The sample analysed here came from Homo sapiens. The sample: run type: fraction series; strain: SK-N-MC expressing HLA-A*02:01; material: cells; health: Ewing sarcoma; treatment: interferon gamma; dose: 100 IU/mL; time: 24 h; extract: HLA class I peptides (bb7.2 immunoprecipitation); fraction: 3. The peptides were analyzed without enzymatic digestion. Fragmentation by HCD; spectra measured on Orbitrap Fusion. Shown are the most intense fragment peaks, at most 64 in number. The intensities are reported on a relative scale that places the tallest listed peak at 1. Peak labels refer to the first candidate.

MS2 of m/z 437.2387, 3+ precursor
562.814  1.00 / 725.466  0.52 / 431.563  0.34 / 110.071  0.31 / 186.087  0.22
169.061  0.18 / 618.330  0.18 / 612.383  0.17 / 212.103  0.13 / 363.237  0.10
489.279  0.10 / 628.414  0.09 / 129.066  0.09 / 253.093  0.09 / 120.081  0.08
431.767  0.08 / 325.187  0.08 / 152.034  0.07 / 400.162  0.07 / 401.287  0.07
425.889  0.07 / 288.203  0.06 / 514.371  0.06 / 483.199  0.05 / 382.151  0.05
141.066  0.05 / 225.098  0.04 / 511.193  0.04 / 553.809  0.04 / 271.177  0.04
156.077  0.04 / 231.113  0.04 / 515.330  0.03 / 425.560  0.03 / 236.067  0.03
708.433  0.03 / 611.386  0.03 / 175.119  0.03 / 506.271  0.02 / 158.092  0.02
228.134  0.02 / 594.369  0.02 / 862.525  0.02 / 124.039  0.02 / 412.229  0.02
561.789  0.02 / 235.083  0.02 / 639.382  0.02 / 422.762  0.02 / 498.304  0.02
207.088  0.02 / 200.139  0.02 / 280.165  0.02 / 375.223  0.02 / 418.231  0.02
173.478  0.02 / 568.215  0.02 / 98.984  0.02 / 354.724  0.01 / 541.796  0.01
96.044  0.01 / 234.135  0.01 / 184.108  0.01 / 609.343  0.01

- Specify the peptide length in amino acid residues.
  Residue count: 11.

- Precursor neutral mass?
  M = (m/z − 1.00728) × 3 = 1308.694 Da.

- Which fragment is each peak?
  y2 288.20
y3 401.29
y4 514.37
y5 628.41
y6 725.47
y6++ 363.24
y7 862.53
y7++ 431.77
y8++ 489.28
y9++ 562.81
y10+++ 418.23
b2 186.09
y2-NH3 271.18
y5-NH3 611.39
y6-NH3 708.43
y6-NH3++ 354.72
y9-H2O++ 553.81
y10-NH3++ 618.33
b2-NH3 169.06
b5-NH3 568.22
a2 158.09
prec-NH3+++ 431.56
int PN-CO 184.11
int NI-CO 200.14
int PN 212.10
int DH-CO 225.10
int NI 228.13
int DH 253.09
int PNI 325.19
int FDH 400.16
int PNIIR 594.37
imm H 110.07
imm F 120.08

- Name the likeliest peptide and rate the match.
  GQFDHPNIIRL
Estimated confidence: very high